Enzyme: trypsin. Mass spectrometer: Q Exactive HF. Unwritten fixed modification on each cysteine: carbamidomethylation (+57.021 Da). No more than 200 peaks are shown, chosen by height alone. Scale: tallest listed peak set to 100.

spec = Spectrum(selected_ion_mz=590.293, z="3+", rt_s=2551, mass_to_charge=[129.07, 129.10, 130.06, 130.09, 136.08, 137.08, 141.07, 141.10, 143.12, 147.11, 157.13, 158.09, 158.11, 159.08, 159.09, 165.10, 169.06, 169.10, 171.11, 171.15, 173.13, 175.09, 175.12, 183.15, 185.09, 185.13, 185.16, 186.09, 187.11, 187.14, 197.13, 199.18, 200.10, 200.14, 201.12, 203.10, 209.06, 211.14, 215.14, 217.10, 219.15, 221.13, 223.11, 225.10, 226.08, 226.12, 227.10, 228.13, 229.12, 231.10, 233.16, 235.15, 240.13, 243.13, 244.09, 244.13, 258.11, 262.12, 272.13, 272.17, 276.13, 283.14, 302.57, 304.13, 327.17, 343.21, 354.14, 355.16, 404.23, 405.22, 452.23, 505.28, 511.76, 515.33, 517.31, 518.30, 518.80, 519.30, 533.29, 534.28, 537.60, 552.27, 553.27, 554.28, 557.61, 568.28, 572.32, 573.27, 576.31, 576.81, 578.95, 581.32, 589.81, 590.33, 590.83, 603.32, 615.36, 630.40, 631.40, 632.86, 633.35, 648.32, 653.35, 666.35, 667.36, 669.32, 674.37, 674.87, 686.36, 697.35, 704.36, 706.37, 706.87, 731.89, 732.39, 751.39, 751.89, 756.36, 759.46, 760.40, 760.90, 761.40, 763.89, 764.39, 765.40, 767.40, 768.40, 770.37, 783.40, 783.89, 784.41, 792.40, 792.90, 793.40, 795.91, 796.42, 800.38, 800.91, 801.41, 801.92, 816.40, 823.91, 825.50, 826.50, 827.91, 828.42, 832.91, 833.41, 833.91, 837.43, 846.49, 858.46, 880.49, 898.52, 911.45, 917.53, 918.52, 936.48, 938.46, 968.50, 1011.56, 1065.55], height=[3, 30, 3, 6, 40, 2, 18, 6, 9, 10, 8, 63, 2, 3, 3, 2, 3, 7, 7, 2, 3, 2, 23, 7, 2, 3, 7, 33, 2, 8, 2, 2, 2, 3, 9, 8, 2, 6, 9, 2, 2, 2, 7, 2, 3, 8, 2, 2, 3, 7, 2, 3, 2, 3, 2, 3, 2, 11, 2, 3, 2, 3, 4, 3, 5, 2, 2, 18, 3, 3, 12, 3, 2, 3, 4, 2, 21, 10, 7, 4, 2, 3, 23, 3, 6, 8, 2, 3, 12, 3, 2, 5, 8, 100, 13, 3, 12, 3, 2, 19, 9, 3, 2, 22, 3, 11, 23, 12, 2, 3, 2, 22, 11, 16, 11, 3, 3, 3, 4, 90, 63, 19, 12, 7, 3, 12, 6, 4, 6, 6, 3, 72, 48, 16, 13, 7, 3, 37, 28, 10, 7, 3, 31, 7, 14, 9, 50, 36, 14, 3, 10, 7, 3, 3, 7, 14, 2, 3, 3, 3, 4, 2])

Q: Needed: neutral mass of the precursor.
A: 1767.857 Da, where the mass equals 3 times (m/z − 1.00728).

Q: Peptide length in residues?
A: 15 residues.

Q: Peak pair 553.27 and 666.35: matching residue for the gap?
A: Observed 113.08, residue mass 113.08, matched to leucine or isoleucine (L/I).

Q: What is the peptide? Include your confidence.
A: NAGDM(+15.99)LDRLTLTYNR (prob. 0.99)

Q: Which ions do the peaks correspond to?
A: 136.08 [immonium Y] | 137.08 [immonium Y 13C] | 158.09 [a2] | 169.06 [b2-NH3] | 175.12 [y1] | 186.09 [b2] | 225.10 [b3-H2O] | 226.08 [b3-NH3] | 244.09 [int AGD] | 272.13 [y2-NH3] | 452.23 [y3] | 518.80 [y8^2] | 519.30 [y8^2 13C] | 553.27 [y4] | 554.28 [y4 13C] | 576.31 [y9^2] | 632.86 [y10^2] | 666.35 [y5] | 667.36 [y5 13C] | 674.37 [y11-CH4SO^2] | 706.37 [y11^2] | 731.89 [y12-CH4SO^2] | 732.39 [y12-CH4SO^2 13C] | 760.40 [y13-CH4SO^2] | 760.90 [y13-CH4SO^2 13C] | 761.40 [y13-CH4SO^2 13C2] | 763.89 [y12^2] | 764.39 [y12^2 13C] | 767.40 [y6] | 768.40 [y6 13C] | 783.40 [y13-H2O^2] | 783.89 [y13-NH3^2] | 792.40 [y13^2] | 792.90 [y13^2 13C] | 793.40 [y13^2 13C2] | 795.91 [y14-CH4SO^2] | 827.91 [y14^2] | 880.49 [y7]